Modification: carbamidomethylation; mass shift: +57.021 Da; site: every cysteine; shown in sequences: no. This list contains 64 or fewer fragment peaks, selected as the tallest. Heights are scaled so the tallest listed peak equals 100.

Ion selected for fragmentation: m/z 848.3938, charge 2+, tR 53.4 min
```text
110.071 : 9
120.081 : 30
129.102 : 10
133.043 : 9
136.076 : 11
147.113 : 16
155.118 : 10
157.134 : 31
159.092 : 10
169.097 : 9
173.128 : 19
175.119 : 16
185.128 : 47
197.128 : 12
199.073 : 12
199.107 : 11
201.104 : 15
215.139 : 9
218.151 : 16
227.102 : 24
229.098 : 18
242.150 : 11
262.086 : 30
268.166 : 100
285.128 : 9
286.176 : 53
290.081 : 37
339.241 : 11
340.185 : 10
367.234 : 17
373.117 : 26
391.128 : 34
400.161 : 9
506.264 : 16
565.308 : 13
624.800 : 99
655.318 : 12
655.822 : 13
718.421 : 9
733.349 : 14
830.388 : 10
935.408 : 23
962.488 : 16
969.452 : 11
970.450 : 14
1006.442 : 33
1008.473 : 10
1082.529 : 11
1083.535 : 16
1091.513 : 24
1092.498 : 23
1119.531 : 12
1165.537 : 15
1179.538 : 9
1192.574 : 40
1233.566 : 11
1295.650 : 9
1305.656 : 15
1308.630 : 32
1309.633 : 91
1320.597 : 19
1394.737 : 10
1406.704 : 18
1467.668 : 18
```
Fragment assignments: y10 at 1192.574; b2 at 290.081; b3 at 391.128; a2 at 262.086; b3-H2O at 373.117; y12 at 1406.704; y4 at 506.264; y1 at 147.113; y8 at 962.488; y11 at 1305.656; y1-H2O at 129.102; a1 at 133.043; y6 at 718.421
Candidates:
1. CETLTEEDLVDLMK 0.99
PTMs: only the fixed ones
Chemical formula: C70H118N16O28S2
Theoretical neutral mass: 1694.7743 Da
Intensity explained: 20%
Bond coverage: 7 of 13
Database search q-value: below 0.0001
Organism: Bos taurus
Stretches of unproven order: C1-E2, T5-E6, E7-D8, L9-V10, D11-M13

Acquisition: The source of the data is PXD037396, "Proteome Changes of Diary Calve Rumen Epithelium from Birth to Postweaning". organism=Bos taurus. Sample details: strain: Holstein; material: rumen epithelium. The peptides result from digestion with trypsin. Mass spectrometer Q Exactive HF, fragmentation HCD.